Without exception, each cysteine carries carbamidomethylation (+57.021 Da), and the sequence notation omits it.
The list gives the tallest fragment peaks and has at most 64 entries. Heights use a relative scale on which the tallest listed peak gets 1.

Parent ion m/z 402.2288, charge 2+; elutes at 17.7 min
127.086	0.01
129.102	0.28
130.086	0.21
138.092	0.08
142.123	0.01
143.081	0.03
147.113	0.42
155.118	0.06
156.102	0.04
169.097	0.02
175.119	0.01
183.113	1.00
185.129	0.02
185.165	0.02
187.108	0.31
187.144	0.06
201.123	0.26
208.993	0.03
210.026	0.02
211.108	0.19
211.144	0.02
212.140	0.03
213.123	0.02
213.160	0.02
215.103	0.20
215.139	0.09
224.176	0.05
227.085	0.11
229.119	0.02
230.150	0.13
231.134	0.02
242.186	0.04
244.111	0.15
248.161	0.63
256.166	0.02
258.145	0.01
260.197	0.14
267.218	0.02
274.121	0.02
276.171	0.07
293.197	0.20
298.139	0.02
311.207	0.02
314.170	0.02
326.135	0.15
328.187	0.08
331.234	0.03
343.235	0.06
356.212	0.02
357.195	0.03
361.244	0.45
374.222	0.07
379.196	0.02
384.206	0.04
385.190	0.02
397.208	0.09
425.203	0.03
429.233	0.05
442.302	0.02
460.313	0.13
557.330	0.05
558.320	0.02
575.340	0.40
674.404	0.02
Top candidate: EVDVLTK
Certainty: 0.99
Molecular formula: C35H62N8O13 | Calculated monoisotopic mass: 802.4436 Da | Precursor error: -0.7 ppm | Backbone bonds with an ion: 6 of 6 | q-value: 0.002 | Source protein: Apolipoprotein B-100 (APOB, P04114) | Protein's organism: Homo sapiens | Precursor neutral mass: 802.443 Da | Termini: one end was not made by the enzyme
Fragment annotation:
m/z 147.113: y1
m/z 248.161: y2
m/z 361.244: y3
m/z 460.313: y4
m/z 575.340: y5
m/z 674.404: y6
m/z 229.119: b2
m/z 129.102: y1-H2O
m/z 130.086: y1-NH3
m/z 230.150: y2-H2O
m/z 231.134: y2-NH3
m/z 343.235: y3-H2O
m/z 442.302: y4-H2O
m/z 557.330: y5-H2O
m/z 211.108: b2-H2O
m/z 326.135: b3-H2O
m/z 425.203: b4-H2O
m/z 201.123: a2
m/z 185.165: VL-CO internal
m/z 187.108: VD-CO internal
m/z 187.144: LT-CO internal
m/z 213.160: VL internal
m/z 215.103: VD internal
m/z 215.139: LT internal
m/z 314.170: VDV internal
m/z 328.187: DVL internal
m/z 429.233: DVLT internal

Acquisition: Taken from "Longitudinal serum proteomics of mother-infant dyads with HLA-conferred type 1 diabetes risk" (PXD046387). Taxon: Homo sapiens. The sample: material: serum; clinical group: HLA-conferred type 1 diabetes risk. Proteins were digested with trypsin. The peptide ions were fragmented by HCD; the mass spectrometer was Q Exactive HF.